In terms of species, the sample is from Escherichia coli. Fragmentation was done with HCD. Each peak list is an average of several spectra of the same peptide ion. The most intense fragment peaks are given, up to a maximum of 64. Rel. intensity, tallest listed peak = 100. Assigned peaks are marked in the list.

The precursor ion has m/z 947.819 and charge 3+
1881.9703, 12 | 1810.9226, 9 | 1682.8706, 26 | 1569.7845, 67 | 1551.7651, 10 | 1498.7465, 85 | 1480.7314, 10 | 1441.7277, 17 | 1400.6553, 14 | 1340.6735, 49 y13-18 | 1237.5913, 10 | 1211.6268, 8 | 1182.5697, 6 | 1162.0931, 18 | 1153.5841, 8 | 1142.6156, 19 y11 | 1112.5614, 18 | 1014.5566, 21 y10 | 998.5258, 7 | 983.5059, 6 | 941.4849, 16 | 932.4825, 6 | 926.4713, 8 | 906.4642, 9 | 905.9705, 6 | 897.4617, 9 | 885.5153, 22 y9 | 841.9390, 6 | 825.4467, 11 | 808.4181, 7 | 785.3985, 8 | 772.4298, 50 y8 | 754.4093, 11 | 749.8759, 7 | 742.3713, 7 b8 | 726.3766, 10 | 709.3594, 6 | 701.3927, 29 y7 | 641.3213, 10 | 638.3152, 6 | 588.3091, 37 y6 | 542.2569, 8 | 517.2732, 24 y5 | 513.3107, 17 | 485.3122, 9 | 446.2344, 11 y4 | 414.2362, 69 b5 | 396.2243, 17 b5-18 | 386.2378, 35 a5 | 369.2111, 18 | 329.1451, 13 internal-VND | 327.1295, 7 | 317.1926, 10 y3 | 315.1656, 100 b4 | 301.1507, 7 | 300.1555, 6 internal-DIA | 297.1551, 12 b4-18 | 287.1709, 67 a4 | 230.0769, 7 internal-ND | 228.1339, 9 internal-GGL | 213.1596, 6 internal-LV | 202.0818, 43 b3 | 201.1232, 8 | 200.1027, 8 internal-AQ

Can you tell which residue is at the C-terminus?
Residue: arginine (R).

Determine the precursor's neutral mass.
Neutral mass = 3 × (m/z − 1.00728) = 2840.435 Da.

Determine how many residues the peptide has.
It has 28 residues.

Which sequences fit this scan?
{"SGGLVVNDIAQLAGM(cam)SEQEIALAAEAAR": "85%", "SGGLVVNDIAQLAGMSE(cam)QEIALAAEAAR": "10%"}
The doubt is over which residue is modified.

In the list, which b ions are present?
b3, b4, b5 and b8.